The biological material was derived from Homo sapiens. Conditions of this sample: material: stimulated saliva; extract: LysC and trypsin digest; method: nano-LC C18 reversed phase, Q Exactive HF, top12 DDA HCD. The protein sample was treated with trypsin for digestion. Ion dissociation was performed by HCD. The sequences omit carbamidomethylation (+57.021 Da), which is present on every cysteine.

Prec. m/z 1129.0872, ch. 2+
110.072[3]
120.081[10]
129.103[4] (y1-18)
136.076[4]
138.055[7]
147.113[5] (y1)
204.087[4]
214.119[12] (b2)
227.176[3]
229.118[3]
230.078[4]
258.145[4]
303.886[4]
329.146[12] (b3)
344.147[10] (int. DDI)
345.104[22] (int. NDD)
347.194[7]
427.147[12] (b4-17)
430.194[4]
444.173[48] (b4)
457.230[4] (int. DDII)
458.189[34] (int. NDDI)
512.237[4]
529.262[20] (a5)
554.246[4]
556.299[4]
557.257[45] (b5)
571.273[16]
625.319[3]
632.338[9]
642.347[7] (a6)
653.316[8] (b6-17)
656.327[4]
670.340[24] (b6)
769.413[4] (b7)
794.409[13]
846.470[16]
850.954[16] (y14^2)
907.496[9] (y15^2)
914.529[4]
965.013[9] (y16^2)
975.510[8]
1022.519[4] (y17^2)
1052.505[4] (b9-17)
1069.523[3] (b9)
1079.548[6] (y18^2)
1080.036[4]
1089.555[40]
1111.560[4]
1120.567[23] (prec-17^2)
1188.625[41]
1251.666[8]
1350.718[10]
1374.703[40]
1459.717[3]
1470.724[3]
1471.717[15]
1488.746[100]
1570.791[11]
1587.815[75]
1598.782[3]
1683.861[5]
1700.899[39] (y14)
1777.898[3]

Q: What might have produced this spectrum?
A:
  VNDDIIVNWVN(+0.98)ETLREAKK (good)

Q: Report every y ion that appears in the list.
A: y1, y14, y15, y16, y17 and y18.

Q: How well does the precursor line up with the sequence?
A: The calculated m/z equals 1129.0948; accordingly, the error equals -6.7 ppm.

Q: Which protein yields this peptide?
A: Plastin-2 (LCP1, P13796), residues 516 to 534.

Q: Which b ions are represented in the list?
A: b2, b3, b4, b5, b6, b7 and b9.